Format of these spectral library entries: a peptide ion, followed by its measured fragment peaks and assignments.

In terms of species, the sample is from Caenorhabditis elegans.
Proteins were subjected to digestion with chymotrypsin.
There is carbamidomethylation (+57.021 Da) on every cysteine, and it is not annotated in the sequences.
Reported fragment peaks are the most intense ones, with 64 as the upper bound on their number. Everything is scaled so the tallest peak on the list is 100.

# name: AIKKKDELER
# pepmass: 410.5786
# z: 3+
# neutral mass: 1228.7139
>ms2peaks
MZ 112.087 | relInt 6 | label Imm-R-NH3
MZ 120.081 | relInt 7
MZ 129.102 | relInt 71
MZ 130.086 | relInt 4
MZ 136.076 | relInt 4
MZ 139.087 | relInt 6
MZ 147.113 | relInt 4
MZ 156.077 | relInt 9
MZ 157.109 | relInt 5 | label y1-H2O
MZ 157.134 | relInt 24 | label a2
MZ 161.002 | relInt 15
MZ 162.998 | relInt 9
MZ 169.134 | relInt 6
MZ 175.119 | relInt 36 | label y1
MZ 178.952 | relInt 6
MZ 189.106 | relInt 4
MZ 197.129 | relInt 6
MZ 223.002 | relInt 19
MZ 226.155 | relInt 5
MZ 234.127 | relInt 20
MZ 238.955 | relInt 11
MZ 248.125 | relInt 6
MZ 254.928 | relInt 4
MZ 257.198 | relInt 6
MZ 265.674 | relInt 5
MZ 267.109 | relInt 5
MZ 272.938 | relInt 36
MZ 276.167 | relInt 10
MZ 285.174 | relInt 11
MZ 286.151 | relInt 5 | label y2-H2O
MZ 303.178 | relInt 15
MZ 303.214 | relInt 4
MZ 308.651 | relInt 14
MZ 316.989 | relInt 11
MZ 332.942 | relInt 12
MZ 358.184 | relInt 15
MZ 375.235 | relInt 18
MZ 382.231 | relInt 20
MZ 417.246 | relInt 8 | label y3
MZ 431.273 | relInt 9
MZ 432.219 | relInt 7
MZ 449.237 | relInt 5
MZ 459.256 | relInt 7 | label y7++
MZ 472.288 | relInt 100
MZ 495.243 | relInt 5
MZ 536.270 | relInt 8
MZ 545.302 | relInt 6
MZ 546.290 | relInt 15 | label y4
MZ 558.266 | relInt 5
MZ 564.264 | relInt 39
MZ 569.341 | relInt 23
MZ 633.322 | relInt 88
MZ 661.317 | relInt 42 | label y5
MZ 668.312 | relInt 6
MZ 685.339 | relInt 15
MZ 693.367 | relInt 10
MZ 789.410 | relInt 27 | label y6
MZ 909.517 | relInt 7
MZ 917.505 | relInt 15 | label y7
MZ 1028.565 | relInt 4 | label y8-NH3
MZ 1045.599 | relInt 15 | label y8
MZ 1055.544 | relInt 5
MZ 1094.582 | relInt 6
MZ 1132.599 | relInt 30
Confidence: almost certain

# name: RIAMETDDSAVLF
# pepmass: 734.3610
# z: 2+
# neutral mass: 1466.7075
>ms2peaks
MZ 129.102 | relInt 4
MZ 136.076 | relInt 3
MZ 166.085 | relInt 15 | label y1
MZ 171.113 | relInt 2 | label int. AV
MZ 178.287 | relInt 2
MZ 185.055 | relInt 3 | label int. DS-H2O
MZ 185.165 | relInt 4 | label int. VL-CO
MZ 187.107 | relInt 3
MZ 199.108 | relInt 2
MZ 201.123 | relInt 2
MZ 203.066 | relInt 2 | label int. DS
MZ 213.087 | relInt 2
MZ 213.160 | relInt 6 | label int. VL
MZ 215.103 | relInt 3
MZ 217.082 | relInt 3 | label int. TD
MZ 233.164 | relInt 3
MZ 243.134 | relInt 2
MZ 247.128 | relInt 3
MZ 261.159 | relInt 2 | label y2-H2O
MZ 270.193 | relInt 3 | label b2
MZ 279.170 | relInt 24 | label y2
MZ 280.411 | relInt 2
MZ 284.161 | relInt 2
MZ 300.083 | relInt 6
MZ 302.150 | relInt 4
MZ 332.109 | relInt 2 | label int. TDD
MZ 341.229 | relInt 6 | label b3
MZ 342.678 | relInt 2 | label b6-H2O++
MZ 400.190 | relInt 2 | label b7-H2O++
MZ 401.131 | relInt 3
MZ 444.279 | relInt 2 | label a4
MZ 457.706 | relInt 3 | label b8-H2O++
MZ 466.711 | relInt 3 | label b8++
MZ 472.270 | relInt 9 | label b4
MZ 492.215 | relInt 4
MZ 503.768 | relInt 3
MZ 523.246 | relInt 2
MZ 601.313 | relInt 18 | label b5
MZ 626.364 | relInt 3
MZ 684.349 | relInt 2 | label b6-H2O
MZ 702.360 | relInt 8 | label b6
MZ 800.369 | relInt 3
MZ 817.387 | relInt 22 | label b7
MZ 838.442 | relInt 7
MZ 915.390 | relInt 5 | label b8-NH3
MZ 932.414 | relInt 41 | label b8
MZ 991.453 | relInt 3 | label a9
MZ 1001.436 | relInt 39 | label b9-H2O
MZ 1006.532 | relInt 7
MZ 1019.446 | relInt 28 | label b9
MZ 1024.540 | relInt 2
MZ 1033.487 | relInt 2
MZ 1044.479 | relInt 2
MZ 1060.471 | relInt 3
MZ 1062.488 | relInt 46 | label a10
MZ 1072.472 | relInt 5 | label b10-H2O
MZ 1090.484 | relInt 100 | label b10
MZ 1095.620 | relInt 4
MZ 1123.614 | relInt 3
MZ 1144.534 | relInt 3
MZ 1161.556 | relInt 63 | label a11
MZ 1189.552 | relInt 42 | label b11
MZ 1274.639 | relInt 4 | label a12
MZ 1302.632 | relInt 3 | label b12
Confidence: almost certain

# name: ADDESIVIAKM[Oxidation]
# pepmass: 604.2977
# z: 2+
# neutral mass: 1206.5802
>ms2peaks
MZ 110.071 | relInt 9
MZ 120.081 | relInt 12
MZ 129.102 | relInt 100
MZ 132.102 | relInt 8
MZ 133.042 | relInt 45
MZ 136.076 | relInt 25
MZ 141.066 | relInt 14
MZ 143.118 | relInt 17
MZ 159.077 | relInt 20 | label a2
MZ 166.053 | relInt 20 | label y1
MZ 166.086 | relInt 19
MZ 171.113 | relInt 21
MZ 173.128 | relInt 13
MZ 182.081 | relInt 14
MZ 183.113 | relInt 8
MZ 185.165 | relInt 11
MZ 187.072 | relInt 27 | label b2
MZ 195.088 | relInt 16
MZ 200.139 | relInt 42
MZ 213.160 | relInt 11
MZ 217.082 | relInt 13
MZ 229.100 | relInt 10
MZ 230.150 | relInt 12 | label y2-CH4SO
MZ 231.061 | relInt 12
MZ 232.111 | relInt 8
MZ 237.123 | relInt 8
MZ 240.135 | relInt 13
MZ 245.077 | relInt 26
MZ 246.127 | relInt 16
MZ 258.145 | relInt 9
MZ 260.107 | relInt 14
MZ 274.122 | relInt 31
MZ 279.134 | relInt 11
MZ 292.133 | relInt 71
MZ 294.149 | relInt 50 | label y2
MZ 300.192 | relInt 12 | label int. SIV
MZ 302.098 | relInt 36 | label b3
MZ 308.172 | relInt 10
MZ 313.224 | relInt 8 | label int. IAK
MZ 314.099 | relInt 17 | label int. DES-H2O
MZ 332.109 | relInt 16 | label int. DES
MZ 360.104 | relInt 10 | label int. DDE
MZ 365.186 | relInt 58 | label y3
MZ 376.187 | relInt 11
MZ 390.145 | relInt 11
MZ 427.182 | relInt 8
MZ 429.126 | relInt 10
MZ 431.141 | relInt 8 | label b4
MZ 478.270 | relInt 39 | label y4
MZ 489.214 | relInt 15
MZ 500.165 | relInt 11 | label b5-H2O
MZ 513.340 | relInt 10 | label y5-CH4SO
MZ 577.339 | relInt 33 | label y5
MZ 588.284 | relInt 10
MZ 617.308 | relInt 13
MZ 690.424 | relInt 10 | label y6
MZ 706.357 | relInt 8
MZ 713.456 | relInt 10 | label y7-CH4SO
MZ 777.454 | relInt 14 | label y7
MZ 799.378 | relInt 9
MZ 803.416 | relInt 7
MZ 817.389 | relInt 36
MZ 916.454 | relInt 16
MZ 924.385 | relInt 9
Confidence: almost certain

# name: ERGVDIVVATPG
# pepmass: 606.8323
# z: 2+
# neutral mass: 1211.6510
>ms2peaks
MZ 120.081 | relInt 2
MZ 129.102 | relInt 7
MZ 133.061 | relInt 4
MZ 136.076 | relInt 2
MZ 145.097 | relInt 2
MZ 166.087 | relInt 2
MZ 171.113 | relInt 4 | label int. VA
MZ 173.092 | relInt 100 | label y2
MZ 181.097 | relInt 2 | label int. TP-H2O
MZ 185.164 | relInt 2
MZ 188.071 | relInt 1
MZ 199.108 | relInt 2 | label int. TP
MZ 201.124 | relInt 3
MZ 209.093 | relInt 2
MZ 213.087 | relInt 1
MZ 214.119 | relInt 1
MZ 219.116 | relInt 2
MZ 226.119 | relInt 1
MZ 228.134 | relInt 2
MZ 231.098 | relInt 2
MZ 231.112 | relInt 1
MZ 240.135 | relInt 1
MZ 247.111 | relInt 2
MZ 256.129 | relInt 2 | label y3-H2O
MZ 272.162 | relInt 3 | label int. VAT
MZ 274.140 | relInt 8 | label y3
MZ 279.136 | relInt 2
MZ 284.124 | relInt 1
MZ 321.682 | relInt 2
MZ 327.167 | relInt 7 | label y4-H2O
MZ 329.147 | relInt 1
MZ 335.680 | relInt 2 | label b6++
MZ 346.180 | relInt 2
MZ 371.216 | relInt 2
MZ 385.214 | relInt 8 | label b7++
MZ 522.232 | relInt 2
MZ 539.257 | relInt 3 | label b5-H2O
MZ 557.219 | relInt 1
MZ 557.269 | relInt 24 | label b5
MZ 597.830 | relInt 3 | label precursor-H2O++
MZ 652.344 | relInt 2 | label b6-H2O
MZ 670.353 | relInt 25 | label b6
MZ 692.343 | relInt 2
MZ 741.427 | relInt 8 | label a7
MZ 751.409 | relInt 4 | label b7-H2O
MZ 755.416 | relInt 6
MZ 768.442 | relInt 1
MZ 769.421 | relInt 62 | label b7
MZ 806.457 | relInt 2
MZ 840.497 | relInt 15 | label a8
MZ 868.493 | relInt 40 | label b8
MZ 911.531 | relInt 11 | label a9
MZ 921.522 | relInt 2 | label b9-H2O
MZ 939.526 | relInt 26 | label b9
MZ 953.592 | relInt 6
MZ 968.552 | relInt 3
MZ 981.587 | relInt 5
MZ 994.569 | relInt 3
MZ 996.551 | relInt 20
MZ 1012.579 | relInt 27 | label a10
MZ 1022.564 | relInt 14 | label b10-H2O
MZ 1040.457 | relInt 2
MZ 1040.575 | relInt 26 | label b10
MZ 1052.659 | relInt 2
Confidence: almost certain